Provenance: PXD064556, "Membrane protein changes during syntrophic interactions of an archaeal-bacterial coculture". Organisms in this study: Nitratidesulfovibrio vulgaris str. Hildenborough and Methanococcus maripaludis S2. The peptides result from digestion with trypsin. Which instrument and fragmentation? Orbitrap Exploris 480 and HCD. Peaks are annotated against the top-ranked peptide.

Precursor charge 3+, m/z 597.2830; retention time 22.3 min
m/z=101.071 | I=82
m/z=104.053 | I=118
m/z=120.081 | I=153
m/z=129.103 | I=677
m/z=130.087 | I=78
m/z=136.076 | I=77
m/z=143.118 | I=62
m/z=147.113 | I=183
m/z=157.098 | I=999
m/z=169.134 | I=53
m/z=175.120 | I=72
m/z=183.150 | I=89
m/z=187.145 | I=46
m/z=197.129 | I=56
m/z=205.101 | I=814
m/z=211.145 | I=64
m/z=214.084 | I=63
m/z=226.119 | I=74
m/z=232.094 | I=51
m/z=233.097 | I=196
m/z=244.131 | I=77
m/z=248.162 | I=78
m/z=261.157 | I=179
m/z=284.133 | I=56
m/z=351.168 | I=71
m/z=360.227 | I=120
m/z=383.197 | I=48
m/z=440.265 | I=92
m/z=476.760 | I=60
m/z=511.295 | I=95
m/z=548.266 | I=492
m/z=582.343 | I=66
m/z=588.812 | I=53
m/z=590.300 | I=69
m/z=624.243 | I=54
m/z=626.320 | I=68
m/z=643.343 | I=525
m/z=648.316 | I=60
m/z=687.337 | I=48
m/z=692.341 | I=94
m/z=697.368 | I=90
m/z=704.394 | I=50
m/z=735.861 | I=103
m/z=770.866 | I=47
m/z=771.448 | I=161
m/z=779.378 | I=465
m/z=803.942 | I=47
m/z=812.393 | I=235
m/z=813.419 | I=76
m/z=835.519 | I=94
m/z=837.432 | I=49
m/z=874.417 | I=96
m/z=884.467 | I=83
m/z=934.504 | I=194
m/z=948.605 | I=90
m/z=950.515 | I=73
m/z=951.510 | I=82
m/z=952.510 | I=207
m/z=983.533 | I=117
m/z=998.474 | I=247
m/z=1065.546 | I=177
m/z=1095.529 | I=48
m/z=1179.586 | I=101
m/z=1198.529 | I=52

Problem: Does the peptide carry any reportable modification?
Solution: Nope.

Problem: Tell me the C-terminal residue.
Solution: Lysine (K)

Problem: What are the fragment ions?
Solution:
y1: 147.113
y2: 261.157
y3: 360.227
y6: 643.343
y7: 771.448
y8: 934.504
y9: 1065.546
y10: 1179.586
y10 2+: 590.300
y12 2+: 692.341
y13 2+: 735.861
y14 2+: 779.378
b2: 233.097
y1-H2O: 129.103
y1-NH3: 130.087
y2-NH3: 244.131
y6-NH3: 626.320
y14-NH3 2+: 770.866
a2: 205.101
internal SSG-H2O: 214.084
internal SSG: 232.094
internal PADV: 383.197
immonium M: 104.053
immonium F: 120.081
immonium Y: 136.076

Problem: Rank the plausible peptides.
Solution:
* TMSSGFNMYKPADVNK (0.99)

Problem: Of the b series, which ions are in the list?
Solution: b2.